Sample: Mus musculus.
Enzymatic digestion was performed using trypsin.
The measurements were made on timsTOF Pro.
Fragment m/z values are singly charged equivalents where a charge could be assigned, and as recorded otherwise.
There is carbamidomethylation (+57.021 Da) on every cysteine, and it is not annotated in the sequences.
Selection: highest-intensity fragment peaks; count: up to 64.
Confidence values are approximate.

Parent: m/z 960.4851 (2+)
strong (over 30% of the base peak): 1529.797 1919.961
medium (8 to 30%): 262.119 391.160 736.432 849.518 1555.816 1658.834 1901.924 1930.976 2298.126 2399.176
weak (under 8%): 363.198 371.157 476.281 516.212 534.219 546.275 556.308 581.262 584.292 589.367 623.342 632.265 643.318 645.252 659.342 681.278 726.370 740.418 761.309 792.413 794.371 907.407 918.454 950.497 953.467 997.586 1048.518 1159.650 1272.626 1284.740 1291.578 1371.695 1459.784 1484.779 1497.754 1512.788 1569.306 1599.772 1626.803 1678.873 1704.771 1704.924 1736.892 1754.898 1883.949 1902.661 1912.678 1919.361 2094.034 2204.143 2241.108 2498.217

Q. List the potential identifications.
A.
- FNEPGSQ[+0.9840]YFIFLLSTR [0.99]

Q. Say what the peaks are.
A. 262.119: b2 | 363.198: y3 | 371.157: internal EPGS | 391.160: b3 | 476.281: y4 | 534.219: internal PGSQ[+0.9840]Y | 589.367: y5 | 632.265: b6 | 736.432: y6 | 761.309: b7 | 849.518: y7 | 1159.650: y9 | 1529.797: y13 | 1658.834: y14 | 1919.961: precursor

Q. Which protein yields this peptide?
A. SWI/SNF-related matrix-associated actin-dependent regulator of chromatin subfamily A member 2 (Smarca2, Q6DIC0), residues 1117 to 1132.